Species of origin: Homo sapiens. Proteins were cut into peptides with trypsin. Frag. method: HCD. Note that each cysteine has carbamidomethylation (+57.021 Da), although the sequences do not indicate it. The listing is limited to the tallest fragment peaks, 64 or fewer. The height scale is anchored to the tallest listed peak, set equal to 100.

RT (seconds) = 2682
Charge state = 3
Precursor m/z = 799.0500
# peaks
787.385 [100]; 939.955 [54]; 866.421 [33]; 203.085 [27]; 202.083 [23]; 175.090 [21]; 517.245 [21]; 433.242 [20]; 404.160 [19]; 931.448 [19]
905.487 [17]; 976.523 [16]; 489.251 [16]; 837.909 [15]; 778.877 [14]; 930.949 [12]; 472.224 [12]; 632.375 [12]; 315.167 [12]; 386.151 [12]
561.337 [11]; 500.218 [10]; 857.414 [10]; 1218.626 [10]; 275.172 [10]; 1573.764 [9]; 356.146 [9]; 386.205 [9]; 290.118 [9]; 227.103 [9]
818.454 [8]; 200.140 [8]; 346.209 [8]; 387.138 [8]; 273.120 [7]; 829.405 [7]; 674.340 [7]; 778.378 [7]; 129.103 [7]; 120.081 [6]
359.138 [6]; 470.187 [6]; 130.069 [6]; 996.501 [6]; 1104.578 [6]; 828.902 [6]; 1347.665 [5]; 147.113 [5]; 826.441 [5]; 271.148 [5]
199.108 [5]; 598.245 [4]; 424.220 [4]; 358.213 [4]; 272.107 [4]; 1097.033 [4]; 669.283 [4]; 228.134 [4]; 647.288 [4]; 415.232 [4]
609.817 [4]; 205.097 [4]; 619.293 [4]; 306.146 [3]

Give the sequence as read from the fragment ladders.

Since the precursor at m/z 799.0500 has charge 3+, its neutral mass is 2394.128 Da.

Reading the y ions from the C-terminus, with water plus a proton (19.018) as the start:
y1 147.113: +128.095 = K
y 275.172: +128.059 = a gap, perhaps Q, or A + G
y 346.209: +71.037 = A
y 433.242: +87.033 = S
y 561.337: +128.095 = K
y 632.375: +71.038 = A
y 818.454: +186.079 = W
y 905.487: +87.033 = S
y 976.523: +71.036 = A
y 1104.578: +128.055 = Q
y 1218.626: +114.048 = N
y 1347.665: +129.039 = E
y 1573.764: +226.099 = a gap, perhaps E + P
Final y -> MH+: 821.37 = a gap, left open

b-ion ladder, read starting at the N-terminus, from a single proton (1.007):
b2 203.085: +202.078 = a gap, perhaps A + M, or D + S, or T + T
b3 290.118: +87.033 = S
b4 404.160: +114.042 = N
b5 517.245: +113.085 = L/I

b 517.245 plus y 1573.764 differs from the neutral mass plus two protons by 305.13 = a gap, left open

Together the steps give {202.078}SNL{305.13}{226.099}ENQASWAKSA{128.059}K, with each open stretch written as its mass. L = Leu or Ile.

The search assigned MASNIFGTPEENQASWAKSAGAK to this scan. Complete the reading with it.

202.078 = MA (calculated 202.078)
305.13 = FGT (calculated 305.138)
226.099 = PE (calculated 226.095)
128.059 = GA (calculated 128.059)
Its calculated mass is 2394.127 Da, and the precursor gives 2394.128.

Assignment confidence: 0.99
Assigned peaks: y15(2+) = 787.39 | y18(2+) = 939.96 | y17(2+) = 866.42 | b2 = 203.09 | int SN = 202.08 | a2 = 175.09 | b5 = 517.25 | y5 = 433.24 | b4 = 404.16 | y18-17(2+) = 931.45 | y9 = 905.49 | y10 = 976.52 | a5 = 489.25 | y16(2+) = 837.91 | y15-17(2+) = 778.88 | y18-18(2+) = 930.95 | y7 = 632.38 | int SNI = 315.17 | b4-18 = 386.15 | y6 = 561.34 | b5-17 = 500.22 | y17-18(2+) = 857.41 | y12 = 1218.63 | y3 = 275.17 | y15 = 1573.76 | int PEE = 356.15 | int ASNI = 386.21 | b3 = 290.12 | int PE = 227.10 | y8 = 818.45 | y2-18 = 200.14 | y4 = 346.21 | b4-17 = 387.14 | int ASN = 273.12 | y16-18(2+) M+1 = 829.41 | y13(2+) = 674.34 | y15-18(2+) = 778.38 | y1-18 = 129.10 | imm(F) = 120.08 | int PEEN = 470.19 | y19(2+) = 996.50 | y11 = 1104.58 | y16-18(2+) = 828.90 | y13 = 1347.67 | y1 = 147.11 | int TP = 199.11 | int PEENQ = 598.25 | b3-18 = 272.11 | y21(2+) = 1097.03 | int PEENQA = 669.28 | int NI = 228.13 | b6-17 = 647.29 | y5-18 = 415.23 | y12(2+) = 609.82 | int FG = 205.10 | int FGT = 306.15